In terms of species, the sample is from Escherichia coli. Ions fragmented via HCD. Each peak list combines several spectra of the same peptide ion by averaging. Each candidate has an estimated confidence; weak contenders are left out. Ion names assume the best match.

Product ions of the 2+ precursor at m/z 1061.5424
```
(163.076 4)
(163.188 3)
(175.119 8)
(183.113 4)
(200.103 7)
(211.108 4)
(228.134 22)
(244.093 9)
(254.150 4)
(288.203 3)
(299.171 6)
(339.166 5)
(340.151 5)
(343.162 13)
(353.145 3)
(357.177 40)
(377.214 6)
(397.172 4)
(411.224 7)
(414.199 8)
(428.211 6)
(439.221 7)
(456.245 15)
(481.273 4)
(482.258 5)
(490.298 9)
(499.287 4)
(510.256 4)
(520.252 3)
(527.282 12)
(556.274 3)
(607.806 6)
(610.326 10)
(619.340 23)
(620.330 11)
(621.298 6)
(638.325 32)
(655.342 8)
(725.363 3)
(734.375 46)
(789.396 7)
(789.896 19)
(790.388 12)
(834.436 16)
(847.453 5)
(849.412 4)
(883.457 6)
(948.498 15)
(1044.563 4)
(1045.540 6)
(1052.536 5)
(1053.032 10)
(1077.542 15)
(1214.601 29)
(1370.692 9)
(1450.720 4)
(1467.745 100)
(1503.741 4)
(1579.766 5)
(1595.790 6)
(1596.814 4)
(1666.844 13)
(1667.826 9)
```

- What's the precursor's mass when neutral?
  M = (m/z − 1.00728) × 2 = 2121.070 Da.

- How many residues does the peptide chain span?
  Its length is 19 residues.

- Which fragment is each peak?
  175.119 [y1], 377.214 [y3], 490.298 [y4], 619.340 [y5], 847.453 [y7], 948.498 [y8], 1077.542 [y9], 1214.601 [y10], 607.806 [y10++], 1370.692 [y12], 1467.745 [y13], 1595.790 [y14], 1666.844 [y15], 883.457 [y16++], 228.134 [b2], 357.177 [b3], 456.245 [b4], 527.282 [b5], 655.342 [b6], 1045.540 [b10], 638.325 [b12++], 1503.741 [b14], 1450.720 [y13-NH3], 725.363 [y13-H2O++], 789.396 [y14-H2O++], 789.896 [y14-NH3++], 211.108 [b2-NH3], 339.166 [b3-H2O], 340.151 [b3-NH3], 439.221 [b4-NH3], 510.256 [b5-NH3], 499.287 [a5], 1052.536 [parent-H2O++], 1053.032 [parent-NH3++], 200.103 [AQ internal], 244.093 [NE internal], 254.150 [PGV internal], 299.171 [VAQ internal], 343.162 [NEV internal], 414.199 [NEVA internal], 428.211 [EVAQ internal], 520.252 [PGVHE internal], 621.298 [PGVHET internal], 790.388 [y14-NH3++ isotope], 1596.814 [y14 isotope], 1667.826 [y15 isotope]

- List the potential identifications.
  1. LNEVAQPGVHETLDELTTR | secure

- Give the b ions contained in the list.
  b2, b3, b4, b5, b6, b10, b12 and b14.

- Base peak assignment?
  The signal at m/z 1467.745 corresponds to y13, namely the last 13 residues (PGVHETLDELTTR), charge 1+.

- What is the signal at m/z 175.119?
  m/z 175.119, ion y1, the last residue (R), charge 1+.